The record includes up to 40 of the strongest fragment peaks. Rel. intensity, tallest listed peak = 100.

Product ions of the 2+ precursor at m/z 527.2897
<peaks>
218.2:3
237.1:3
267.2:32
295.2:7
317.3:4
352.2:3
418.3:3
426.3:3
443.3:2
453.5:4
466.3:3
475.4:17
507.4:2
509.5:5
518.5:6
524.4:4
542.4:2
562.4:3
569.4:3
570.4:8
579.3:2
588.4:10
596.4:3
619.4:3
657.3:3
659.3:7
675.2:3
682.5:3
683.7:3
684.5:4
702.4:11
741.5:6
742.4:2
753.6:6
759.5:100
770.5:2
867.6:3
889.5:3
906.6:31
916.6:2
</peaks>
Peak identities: y_2 +AK 218.2, y_3 +V 317.3, y_4 +T 418.3, y_5 +G 475.4, y_6 +I 588.4, y_7 +N 702.4, y_8 +G 759.5, y_9 +F 906.6, b_2 +FF 295.2, b_3 +G 352.2, b_4 +N 466.3, b_5 +I 579.3, y_6-18 570.4, y_7-18 684.5, y_8-18 741.5, b_5-17 562.4, b_6-17 619.4, a_2 267.2
Rank 1: FFGNIGTVAK
Assignment confidence: very strong, 99%
Mods: none
Chemical formula: C50H76N12O13
Precursor error: -0.6 ppm
Bonds covered: 8 of 9
Stretches of unproven order: A9-K10

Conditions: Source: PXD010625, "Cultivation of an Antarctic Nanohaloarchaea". The sample: run type: fraction series; organism: Candidatus Nanohaloarchaeum antarcticus with Halorubrum lacusprofundi (enrichment co-culture); material: cells (whole cell protein extract); extract: SDS-PAGE gel slice, in-gel trypsin digest; fraction: gel slice 95-175 kDa. Proteins were proteolysed with trypsin. The instrument in this experiment was Orbitrap Fusion Lumos. Fragment m/z values are accurate only to about 0.5.